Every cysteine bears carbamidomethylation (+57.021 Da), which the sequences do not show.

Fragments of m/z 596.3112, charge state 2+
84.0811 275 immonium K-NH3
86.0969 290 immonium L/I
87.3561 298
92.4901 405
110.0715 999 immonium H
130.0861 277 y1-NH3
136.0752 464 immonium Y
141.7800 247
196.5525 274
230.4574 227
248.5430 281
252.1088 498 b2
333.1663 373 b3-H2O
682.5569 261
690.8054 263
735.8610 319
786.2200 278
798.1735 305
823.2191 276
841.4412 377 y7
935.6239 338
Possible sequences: {"HNVPFLSSYK": "possible, 60%"}

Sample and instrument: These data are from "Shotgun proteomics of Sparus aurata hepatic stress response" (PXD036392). Sample origin: Sparus aurata. Conditions of this sample: material: liver; trial: net handling; time: 45 days. The proteins underwent trypsin digestion. Measured on Q Exactive.